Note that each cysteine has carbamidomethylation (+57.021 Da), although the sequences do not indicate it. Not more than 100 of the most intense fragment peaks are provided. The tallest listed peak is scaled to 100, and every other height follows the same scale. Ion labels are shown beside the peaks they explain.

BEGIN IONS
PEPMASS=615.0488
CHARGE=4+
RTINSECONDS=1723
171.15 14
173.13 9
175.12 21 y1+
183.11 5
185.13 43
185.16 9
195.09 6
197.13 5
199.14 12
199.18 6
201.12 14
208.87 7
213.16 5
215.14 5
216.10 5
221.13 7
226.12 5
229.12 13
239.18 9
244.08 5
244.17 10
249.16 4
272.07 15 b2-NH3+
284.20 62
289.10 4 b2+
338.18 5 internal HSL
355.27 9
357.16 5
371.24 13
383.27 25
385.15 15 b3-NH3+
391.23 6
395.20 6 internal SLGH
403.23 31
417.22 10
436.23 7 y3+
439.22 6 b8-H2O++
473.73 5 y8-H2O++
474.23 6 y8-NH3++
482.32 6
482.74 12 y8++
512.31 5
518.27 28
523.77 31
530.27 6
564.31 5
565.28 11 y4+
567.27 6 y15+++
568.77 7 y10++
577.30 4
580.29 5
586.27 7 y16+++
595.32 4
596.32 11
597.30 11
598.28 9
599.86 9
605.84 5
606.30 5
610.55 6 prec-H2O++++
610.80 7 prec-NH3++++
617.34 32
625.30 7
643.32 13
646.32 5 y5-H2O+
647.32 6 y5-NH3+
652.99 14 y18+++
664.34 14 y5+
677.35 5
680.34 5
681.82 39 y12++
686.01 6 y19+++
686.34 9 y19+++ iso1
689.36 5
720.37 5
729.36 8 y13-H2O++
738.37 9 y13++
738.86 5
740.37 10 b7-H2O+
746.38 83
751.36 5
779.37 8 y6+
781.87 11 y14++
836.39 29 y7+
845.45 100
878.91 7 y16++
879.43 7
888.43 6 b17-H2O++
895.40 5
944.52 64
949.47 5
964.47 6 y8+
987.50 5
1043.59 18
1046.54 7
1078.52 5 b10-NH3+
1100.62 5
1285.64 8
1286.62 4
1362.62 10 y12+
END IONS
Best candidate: QCLVSLGHSLPEGDKGDVEFNR, 0.99
Modified residues: only the fixed ones | Precursor error: -3.8 ppm | Cleavages seen: 16 of 21 | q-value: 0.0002 | Residues whose order the peaks leave open: Q1-C2, S5-L6, P11-E12, G13-D14, F20-N21
Apparently also in the isolation window: ALVVVEVTNQR (2+), giving b2+ 185.13, b3+ 284.20, b4+ 383.27, y3+ 417.22, y4+ 518.27, y5+ 617.34, y6+ 746.38, y7+ 845.45, y8+ 944.52, y9+ 1043.59

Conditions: Sample organism: Pocillopora acuta. The sample: material: whole larvae (pool of 10); time: stage 4 settler. Proteins were proteolysed with trypsin. Instrument used: Q Exactive HF. Fragmentation used: HCD.